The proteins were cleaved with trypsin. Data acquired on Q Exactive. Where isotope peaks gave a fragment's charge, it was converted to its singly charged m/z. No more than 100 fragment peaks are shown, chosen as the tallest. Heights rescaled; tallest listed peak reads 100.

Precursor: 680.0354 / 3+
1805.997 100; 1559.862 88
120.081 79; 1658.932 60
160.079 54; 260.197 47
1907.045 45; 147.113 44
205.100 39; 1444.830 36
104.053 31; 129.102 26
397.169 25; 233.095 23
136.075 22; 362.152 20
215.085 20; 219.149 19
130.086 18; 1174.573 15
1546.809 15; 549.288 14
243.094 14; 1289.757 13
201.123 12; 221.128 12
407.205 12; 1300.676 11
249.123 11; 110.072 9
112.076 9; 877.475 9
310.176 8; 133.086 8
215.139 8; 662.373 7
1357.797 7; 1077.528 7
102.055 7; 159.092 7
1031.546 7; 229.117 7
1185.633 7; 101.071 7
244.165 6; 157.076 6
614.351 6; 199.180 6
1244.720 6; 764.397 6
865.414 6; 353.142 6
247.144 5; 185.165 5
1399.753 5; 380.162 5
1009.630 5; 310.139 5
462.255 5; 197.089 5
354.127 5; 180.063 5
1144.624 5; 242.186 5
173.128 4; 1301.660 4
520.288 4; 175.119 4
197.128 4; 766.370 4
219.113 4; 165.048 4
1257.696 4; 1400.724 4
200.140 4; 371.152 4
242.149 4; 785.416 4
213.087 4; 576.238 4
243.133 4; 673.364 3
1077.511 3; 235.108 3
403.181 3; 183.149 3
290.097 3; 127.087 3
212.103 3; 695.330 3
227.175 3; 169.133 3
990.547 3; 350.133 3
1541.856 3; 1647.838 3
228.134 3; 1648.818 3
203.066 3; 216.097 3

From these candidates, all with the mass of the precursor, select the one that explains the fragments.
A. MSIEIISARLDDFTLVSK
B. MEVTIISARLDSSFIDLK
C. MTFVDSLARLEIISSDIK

Candidate C: MTFVDSLARLEIISSDIK. Ion matches (b and y): 2 for A, 3 for B and 15 for C.

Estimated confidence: confident
Peak assignments: 102.055 (Imm-E) | 104.053 (Imm-M) | 120.081 (Imm-F) | 129.102 (y1-H2O) | 130.086 (y1-NH3) | 147.113 (y1) | 173.128 (SL-CO internal) | 199.180 (II-CO internal) | 201.123 (SL internal) | 203.066 (DS internal) | 205.100 (a2) | 215.085 (b2-H2O) | 215.139 (LE-CO internal) | 219.149 (FV-CO internal) | 221.128 (TF-CO internal) | 227.175 (II internal) | 229.117 (DI internal) | 233.095 (b2) | 242.186 (y2-H2O) | 243.133 (LE internal) | 247.144 (FV internal) | 249.123 (TF internal) | 260.197 (y2) | 290.097 (SSD internal) | 362.152 (b3-H2O) | 380.162 (b3) | 403.181 (ISSD internal) | 462.255 (y4) | 549.288 (y5) | 614.351 (y11-NH3^2+) | 662.373 (y6) | 865.414 (b8) | 1244.720 (y11) | 1357.797 (y12) | 1444.830 (y13) | 1541.856 (y14-H2O) | 1559.862 (y14) | 1658.932 (y15) | 1805.997 (y16) | 1907.045 (y17)